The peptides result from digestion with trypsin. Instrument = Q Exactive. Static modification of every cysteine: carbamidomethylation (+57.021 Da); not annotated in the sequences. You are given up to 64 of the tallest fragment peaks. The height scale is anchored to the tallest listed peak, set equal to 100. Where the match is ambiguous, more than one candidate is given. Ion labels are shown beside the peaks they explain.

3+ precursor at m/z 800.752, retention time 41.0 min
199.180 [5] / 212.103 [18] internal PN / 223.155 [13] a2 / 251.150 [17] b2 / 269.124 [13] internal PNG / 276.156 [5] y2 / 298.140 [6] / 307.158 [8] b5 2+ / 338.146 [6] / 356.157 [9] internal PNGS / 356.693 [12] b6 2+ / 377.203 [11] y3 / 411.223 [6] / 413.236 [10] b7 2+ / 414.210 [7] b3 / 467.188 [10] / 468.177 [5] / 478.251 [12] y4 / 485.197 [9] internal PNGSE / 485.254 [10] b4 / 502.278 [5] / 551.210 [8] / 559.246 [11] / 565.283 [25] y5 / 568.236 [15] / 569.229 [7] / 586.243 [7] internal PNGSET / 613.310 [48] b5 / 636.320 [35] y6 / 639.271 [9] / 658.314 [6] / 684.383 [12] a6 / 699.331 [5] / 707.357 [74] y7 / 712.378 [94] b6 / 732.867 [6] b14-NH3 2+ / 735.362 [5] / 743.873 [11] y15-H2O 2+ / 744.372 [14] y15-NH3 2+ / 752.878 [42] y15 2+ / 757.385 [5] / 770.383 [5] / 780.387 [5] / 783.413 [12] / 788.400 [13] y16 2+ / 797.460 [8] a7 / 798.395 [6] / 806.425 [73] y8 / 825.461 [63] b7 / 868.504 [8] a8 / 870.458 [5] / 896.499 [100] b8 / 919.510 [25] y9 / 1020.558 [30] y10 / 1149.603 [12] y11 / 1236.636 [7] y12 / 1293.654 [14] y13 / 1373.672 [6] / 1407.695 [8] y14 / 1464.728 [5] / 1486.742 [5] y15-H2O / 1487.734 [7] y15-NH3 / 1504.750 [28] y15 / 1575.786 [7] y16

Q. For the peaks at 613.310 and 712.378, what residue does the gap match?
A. Spacing 99.068 -> valine (V), residue mass 99.068.

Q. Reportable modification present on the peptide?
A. No, there is none to report.

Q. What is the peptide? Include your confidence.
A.
1) HIYAQVIAPNGSETLVAASTTEK (prob. 99%)

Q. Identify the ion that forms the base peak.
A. The peak at m/z 896.499 is assigned to b8, which represents the first 8 residues (HIYAQVIA), charge 1+.